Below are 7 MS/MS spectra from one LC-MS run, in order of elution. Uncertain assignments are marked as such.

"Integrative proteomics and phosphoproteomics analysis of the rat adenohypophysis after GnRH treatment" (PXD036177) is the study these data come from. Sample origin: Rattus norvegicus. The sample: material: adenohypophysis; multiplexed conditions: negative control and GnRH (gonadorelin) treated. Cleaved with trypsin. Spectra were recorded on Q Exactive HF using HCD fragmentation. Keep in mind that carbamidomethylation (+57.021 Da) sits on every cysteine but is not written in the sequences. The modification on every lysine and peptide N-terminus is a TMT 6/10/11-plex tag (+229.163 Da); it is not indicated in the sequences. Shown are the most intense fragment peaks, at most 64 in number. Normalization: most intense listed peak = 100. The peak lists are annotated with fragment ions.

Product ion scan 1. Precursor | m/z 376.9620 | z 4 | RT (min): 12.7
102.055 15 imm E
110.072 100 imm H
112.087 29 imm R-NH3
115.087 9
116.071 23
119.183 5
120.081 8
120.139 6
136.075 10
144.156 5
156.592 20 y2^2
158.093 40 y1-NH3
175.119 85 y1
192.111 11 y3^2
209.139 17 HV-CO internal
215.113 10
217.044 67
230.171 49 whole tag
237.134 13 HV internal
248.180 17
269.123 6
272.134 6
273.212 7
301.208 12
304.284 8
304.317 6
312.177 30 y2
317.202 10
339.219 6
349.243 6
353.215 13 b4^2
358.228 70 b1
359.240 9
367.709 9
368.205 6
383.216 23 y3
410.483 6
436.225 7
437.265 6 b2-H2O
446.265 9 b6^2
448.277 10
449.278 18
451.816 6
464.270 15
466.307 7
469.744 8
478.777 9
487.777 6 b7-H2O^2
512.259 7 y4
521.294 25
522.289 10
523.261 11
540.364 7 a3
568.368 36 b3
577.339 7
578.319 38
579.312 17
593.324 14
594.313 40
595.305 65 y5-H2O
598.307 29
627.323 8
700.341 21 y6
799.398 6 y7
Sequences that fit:
  QPLHVSTEAHR with an M+1 precursor (confident)
Matched intensity: 56%
Neutral mass: 1503.819 Da (M+1 peak)
Order not shown by the fragments: P2-L3

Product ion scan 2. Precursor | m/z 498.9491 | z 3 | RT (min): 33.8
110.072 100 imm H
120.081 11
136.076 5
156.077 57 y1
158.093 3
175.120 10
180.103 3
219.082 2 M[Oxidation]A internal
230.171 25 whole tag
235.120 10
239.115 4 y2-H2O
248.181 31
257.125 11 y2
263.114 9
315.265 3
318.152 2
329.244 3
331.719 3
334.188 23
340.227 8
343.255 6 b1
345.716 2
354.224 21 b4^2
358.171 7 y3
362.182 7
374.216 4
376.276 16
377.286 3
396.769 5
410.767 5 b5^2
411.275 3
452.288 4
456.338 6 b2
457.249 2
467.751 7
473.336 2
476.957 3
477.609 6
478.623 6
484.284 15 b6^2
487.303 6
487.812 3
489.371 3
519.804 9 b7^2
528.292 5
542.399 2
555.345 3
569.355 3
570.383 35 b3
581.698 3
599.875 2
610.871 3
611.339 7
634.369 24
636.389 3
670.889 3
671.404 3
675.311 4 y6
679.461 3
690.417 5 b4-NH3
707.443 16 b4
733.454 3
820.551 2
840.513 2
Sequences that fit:
  ILNHIM[Oxidation]AVTTH (confident)
Precursor mass error: +1.8 ppm
Matched intensity: 54%
Neutral mass: 1493.825 Da
Order not shown by the fragments: none

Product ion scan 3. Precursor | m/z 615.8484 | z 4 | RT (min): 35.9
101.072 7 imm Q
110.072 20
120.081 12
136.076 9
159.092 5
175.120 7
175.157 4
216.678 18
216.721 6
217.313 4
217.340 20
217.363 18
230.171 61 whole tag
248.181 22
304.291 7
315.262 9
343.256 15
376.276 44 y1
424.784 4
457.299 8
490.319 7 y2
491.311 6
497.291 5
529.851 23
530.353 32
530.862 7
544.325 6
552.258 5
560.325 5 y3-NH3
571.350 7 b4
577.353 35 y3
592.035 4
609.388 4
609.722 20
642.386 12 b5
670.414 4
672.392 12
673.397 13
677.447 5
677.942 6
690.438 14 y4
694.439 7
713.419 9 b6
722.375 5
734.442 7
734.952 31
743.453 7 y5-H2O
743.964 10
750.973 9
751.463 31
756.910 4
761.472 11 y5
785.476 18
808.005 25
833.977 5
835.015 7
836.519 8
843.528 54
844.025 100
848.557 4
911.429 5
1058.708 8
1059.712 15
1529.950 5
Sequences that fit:
  QAAAAATQTIAASQNAAISNK with an M+1 precursor (fairly confident)
Matched intensity: 24%
Neutral mass: 2459.364 Da (M+1 peak)
Order not shown by the fragments: Q1-A4, T7-A16

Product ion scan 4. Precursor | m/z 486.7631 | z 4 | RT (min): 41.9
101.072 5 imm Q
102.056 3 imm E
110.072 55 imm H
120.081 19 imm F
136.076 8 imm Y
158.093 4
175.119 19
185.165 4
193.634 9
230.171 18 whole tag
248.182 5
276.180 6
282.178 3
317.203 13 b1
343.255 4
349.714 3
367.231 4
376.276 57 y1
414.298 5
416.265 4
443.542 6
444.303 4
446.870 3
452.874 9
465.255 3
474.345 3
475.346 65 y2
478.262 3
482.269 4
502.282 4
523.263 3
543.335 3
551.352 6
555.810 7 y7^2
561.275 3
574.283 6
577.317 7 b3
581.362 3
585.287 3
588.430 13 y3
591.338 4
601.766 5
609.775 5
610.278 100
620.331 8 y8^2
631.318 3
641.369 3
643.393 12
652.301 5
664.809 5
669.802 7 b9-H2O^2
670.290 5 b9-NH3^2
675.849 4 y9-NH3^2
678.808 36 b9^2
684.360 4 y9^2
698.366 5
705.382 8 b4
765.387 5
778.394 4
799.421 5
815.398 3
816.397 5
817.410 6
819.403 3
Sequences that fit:
  SPYQEFTDHLVK + a sodium ion in place of a proton (+21.982 Da) (site open) (fairly confident)
Neutral mass: 1943.023 Da

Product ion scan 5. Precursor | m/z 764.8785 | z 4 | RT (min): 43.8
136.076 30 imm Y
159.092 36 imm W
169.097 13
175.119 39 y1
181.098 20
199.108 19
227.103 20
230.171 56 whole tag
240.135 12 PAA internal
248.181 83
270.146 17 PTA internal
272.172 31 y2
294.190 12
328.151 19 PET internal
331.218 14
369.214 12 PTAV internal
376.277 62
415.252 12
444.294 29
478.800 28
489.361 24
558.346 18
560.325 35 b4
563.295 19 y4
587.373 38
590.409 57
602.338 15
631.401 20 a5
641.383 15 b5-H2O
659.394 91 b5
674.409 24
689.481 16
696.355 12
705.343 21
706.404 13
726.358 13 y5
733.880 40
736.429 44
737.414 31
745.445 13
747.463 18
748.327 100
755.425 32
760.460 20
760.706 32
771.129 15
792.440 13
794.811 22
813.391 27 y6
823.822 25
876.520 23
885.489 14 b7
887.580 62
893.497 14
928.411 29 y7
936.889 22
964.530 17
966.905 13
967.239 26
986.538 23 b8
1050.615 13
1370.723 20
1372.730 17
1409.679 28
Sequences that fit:
  AATSVPETPTAVPAASSSSWDSYYQPR with an M+1 precursor (fairly confident)
Matched intensity: 31%
Neutral mass: 3055.485 Da (M+1 peak)
Order not shown by the fragments: A1-S4, P6-E7, P9-W20, Y24-Q25

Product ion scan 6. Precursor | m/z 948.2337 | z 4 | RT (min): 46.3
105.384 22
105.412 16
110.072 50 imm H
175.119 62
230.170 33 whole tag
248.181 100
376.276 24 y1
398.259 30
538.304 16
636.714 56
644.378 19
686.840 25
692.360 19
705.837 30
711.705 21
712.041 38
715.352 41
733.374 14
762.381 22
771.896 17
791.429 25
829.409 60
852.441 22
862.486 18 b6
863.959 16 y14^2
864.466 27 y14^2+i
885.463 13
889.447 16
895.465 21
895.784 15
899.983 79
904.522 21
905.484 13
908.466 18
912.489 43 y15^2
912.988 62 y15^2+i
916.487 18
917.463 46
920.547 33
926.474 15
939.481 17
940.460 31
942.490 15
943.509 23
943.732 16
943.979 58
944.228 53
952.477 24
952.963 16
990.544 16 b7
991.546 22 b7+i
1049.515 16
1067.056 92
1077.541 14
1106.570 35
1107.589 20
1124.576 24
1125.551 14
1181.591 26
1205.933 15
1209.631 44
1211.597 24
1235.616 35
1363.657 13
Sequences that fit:
  AYSPTIQMSQQ[Deamidated]VAAEEPPPDGCAAFVVVHTK with an M+2 precursor (doubtful)
  AYSPTIQMSQ[Deamidated]QVAAEEPPPDGCAAFVVVHTK with an M+2 precursor (doubtful)
Neutral mass: 3788.906 Da (M+2 peak)

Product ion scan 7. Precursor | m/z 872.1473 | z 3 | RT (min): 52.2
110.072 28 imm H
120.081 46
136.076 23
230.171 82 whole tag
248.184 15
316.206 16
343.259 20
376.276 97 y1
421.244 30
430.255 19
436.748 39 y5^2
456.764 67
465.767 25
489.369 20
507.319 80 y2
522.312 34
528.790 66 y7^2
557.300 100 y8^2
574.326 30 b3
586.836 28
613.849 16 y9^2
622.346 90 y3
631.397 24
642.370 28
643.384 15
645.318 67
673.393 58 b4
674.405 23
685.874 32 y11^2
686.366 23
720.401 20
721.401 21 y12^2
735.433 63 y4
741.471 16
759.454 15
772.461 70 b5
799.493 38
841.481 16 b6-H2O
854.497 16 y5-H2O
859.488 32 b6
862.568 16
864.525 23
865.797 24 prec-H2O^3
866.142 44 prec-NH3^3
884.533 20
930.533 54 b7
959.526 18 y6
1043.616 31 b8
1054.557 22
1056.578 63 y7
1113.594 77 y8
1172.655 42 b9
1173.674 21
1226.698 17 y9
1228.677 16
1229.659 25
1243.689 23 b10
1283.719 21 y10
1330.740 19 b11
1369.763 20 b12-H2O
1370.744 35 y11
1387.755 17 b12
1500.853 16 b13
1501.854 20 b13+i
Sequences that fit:
  MNVVVSALEASGLGPSHLDMK with an M+1 precursor (confident)
Matched intensity: 66%
Neutral mass: 2613.420 Da (M+1 peak)
Order not shown by the fragments: M1-V3